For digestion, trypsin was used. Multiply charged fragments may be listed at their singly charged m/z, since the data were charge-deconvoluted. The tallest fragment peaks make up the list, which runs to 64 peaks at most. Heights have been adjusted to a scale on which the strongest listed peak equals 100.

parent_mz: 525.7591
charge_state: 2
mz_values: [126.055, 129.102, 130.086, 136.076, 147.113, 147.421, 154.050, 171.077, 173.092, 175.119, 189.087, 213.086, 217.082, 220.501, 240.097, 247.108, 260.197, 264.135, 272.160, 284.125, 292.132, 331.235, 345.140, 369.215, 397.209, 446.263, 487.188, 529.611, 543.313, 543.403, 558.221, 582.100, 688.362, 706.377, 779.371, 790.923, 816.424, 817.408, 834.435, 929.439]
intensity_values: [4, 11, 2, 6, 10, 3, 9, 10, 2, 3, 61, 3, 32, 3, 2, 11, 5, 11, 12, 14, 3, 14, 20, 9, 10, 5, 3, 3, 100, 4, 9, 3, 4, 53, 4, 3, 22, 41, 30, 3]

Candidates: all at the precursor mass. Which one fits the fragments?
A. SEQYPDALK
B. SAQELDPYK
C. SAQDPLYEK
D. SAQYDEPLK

Best fit: A
Per candidate, the matched b and y ions number 10 for A, 1 for B, 1 for C and 2 for D.

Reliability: 0.99
Peak labels:
129.102,y1-H2O
130.086,y1-NH3
136.076,imm. Y
147.113,y1
189.087,a2
213.086,internal PD
217.082,b2
260.197,y2
264.135,internal QY-CO
272.160,y5 2+
284.125,internal PDA
292.132,internal QY
331.235,y3
345.140,b3
397.209,internal PDAL
446.263,y4
543.313,y5
688.362,y6-H2O
706.377,y6
816.424,y7-H2O
817.408,y7-NH3
834.435,y7